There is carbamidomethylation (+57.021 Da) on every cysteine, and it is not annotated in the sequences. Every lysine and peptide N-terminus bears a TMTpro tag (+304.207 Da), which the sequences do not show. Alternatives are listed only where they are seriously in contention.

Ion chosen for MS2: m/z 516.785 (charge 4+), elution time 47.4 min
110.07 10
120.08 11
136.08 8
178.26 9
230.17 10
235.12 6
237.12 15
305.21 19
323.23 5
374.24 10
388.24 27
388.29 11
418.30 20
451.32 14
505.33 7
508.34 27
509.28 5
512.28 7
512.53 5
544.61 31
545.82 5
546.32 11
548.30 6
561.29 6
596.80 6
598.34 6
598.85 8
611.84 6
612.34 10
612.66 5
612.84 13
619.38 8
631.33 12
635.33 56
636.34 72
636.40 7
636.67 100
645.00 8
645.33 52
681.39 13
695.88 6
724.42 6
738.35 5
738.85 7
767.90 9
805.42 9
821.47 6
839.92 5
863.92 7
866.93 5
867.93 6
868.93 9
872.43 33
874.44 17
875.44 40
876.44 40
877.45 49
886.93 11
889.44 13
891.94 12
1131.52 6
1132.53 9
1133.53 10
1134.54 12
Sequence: not identified

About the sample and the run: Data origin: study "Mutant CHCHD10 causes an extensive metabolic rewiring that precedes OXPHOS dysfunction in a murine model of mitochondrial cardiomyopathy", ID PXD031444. Source organism: Mus musculus. The sample: material: heart. The protease here was trypsin. The instrument was Orbitrap Fusion Lumos, and the fragmentation method was HCD.